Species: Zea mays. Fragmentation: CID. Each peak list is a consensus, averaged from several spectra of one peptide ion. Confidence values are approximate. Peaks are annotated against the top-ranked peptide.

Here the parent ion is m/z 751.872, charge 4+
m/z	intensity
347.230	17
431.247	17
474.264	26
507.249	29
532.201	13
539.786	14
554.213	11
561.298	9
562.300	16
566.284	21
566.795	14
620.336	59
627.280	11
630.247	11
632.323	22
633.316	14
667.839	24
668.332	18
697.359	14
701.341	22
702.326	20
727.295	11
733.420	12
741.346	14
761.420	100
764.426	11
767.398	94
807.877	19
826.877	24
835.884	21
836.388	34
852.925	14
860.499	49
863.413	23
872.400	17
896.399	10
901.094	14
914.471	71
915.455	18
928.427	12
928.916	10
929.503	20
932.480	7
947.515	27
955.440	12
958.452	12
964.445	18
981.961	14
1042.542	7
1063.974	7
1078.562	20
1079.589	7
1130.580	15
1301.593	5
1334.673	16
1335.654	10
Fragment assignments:
m/z 347.23: y3 +TVK
m/z 507.25: y4 +C[Carbamidomethyl]
m/z 620.34: y5 +I
m/z 767.40: y6 +F
m/z 914.47: y7 +F
m/z 1042.54: y8 +Q
m/z 1301.59: y11 +N[Deamidated]GS
m/z 835.88: y15++
m/z 928.43: y17++ +NA
m/z 964.45: y28+++
m/z 761.42: b8
m/z 860.50: b9 +V
m/z 947.52: b10 +S
m/z 474.26: b10++
m/z 1078.56: b11 +M
m/z 539.79: b11++
m/z 632.32: b13++ +AN
m/z 1334.67: b14 +A
m/z 667.84: b14++
m/z 981.96: b21++
m/z 826.88: y15-H2O++
m/z 955.44: y18-NH3++
m/z 1063.97: y20-H2O++
m/z 929.50: b10-H2O
m/z 733.42: a8
m/z 668.33: b14++ isotope
m/z 836.39: y15++ isotope
m/z 928.92: y17++ isotope
Match: LVHTGPGVVSMANAGPNTN[Deamidated]GSQFFIC[Carbamidomethyl]TVK
Reliability: favoured
Could also be: LVHTGPGVVSMANAGPN[Deamidated]TNGSQFFIC[Carbamidomethyl]TVK - outside chance